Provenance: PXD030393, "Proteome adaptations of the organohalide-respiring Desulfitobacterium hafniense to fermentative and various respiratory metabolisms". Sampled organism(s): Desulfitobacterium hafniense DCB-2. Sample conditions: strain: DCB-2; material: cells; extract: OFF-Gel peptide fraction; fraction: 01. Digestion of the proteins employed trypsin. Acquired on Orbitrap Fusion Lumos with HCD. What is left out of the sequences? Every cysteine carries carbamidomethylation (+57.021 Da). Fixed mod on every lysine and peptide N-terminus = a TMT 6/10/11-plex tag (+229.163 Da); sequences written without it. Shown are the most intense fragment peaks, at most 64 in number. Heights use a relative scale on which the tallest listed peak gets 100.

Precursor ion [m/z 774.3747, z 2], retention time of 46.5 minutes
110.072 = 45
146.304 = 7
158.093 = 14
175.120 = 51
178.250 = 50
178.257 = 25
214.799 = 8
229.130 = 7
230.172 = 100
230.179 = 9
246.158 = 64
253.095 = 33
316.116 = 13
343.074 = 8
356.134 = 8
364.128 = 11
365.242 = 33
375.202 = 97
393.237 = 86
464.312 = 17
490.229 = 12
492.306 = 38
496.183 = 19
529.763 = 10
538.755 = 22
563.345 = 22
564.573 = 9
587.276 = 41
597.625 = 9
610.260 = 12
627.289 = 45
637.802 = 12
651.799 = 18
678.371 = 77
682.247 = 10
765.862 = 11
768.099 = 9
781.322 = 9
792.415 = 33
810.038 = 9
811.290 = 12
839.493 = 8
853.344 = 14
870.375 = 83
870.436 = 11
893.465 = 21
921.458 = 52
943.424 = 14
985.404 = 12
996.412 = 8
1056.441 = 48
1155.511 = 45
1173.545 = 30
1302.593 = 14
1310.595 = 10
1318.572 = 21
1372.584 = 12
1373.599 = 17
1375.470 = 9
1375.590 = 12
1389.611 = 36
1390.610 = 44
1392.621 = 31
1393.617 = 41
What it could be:
1. YVADNEHDEAR, 99%
Elemental formula: C62[13C]4H99N18[15N]O24
Calculated mass: 1546.7215 Da
Observed mass: 1546.735 Da
Cleavage: one end was not made by the enzyme
Assignments: 110.072 -> imm H; 158.093 -> y1-NH3; 175.120 -> y1; 229.130 -> y2-NH3; 230.172 -> tag ion; 246.158 -> y2; 253.095 -> int. HD; 316.116 -> int. DEA; 365.242 -> a1; 375.202 -> y3; 393.237 -> b1; 464.312 -> a2; 490.229 -> y4; 492.306 -> b2; 496.183 -> int. DNEH; 529.763 -> b7++; 563.345 -> b3; 587.276 -> b8++; 610.260 -> y5-NH3; 627.289 -> y5; 651.799 -> b9++; 678.371 -> b4; 765.862 -> parent-NH3++; 792.415 -> b5; 853.344 -> y7-NH3; 870.375 -> y7; 893.465 -> a6; 921.458 -> b6; 985.404 -> y8; 1056.441 -> y9; 1155.511 -> y10; 1173.545 -> b8; 1302.593 -> b9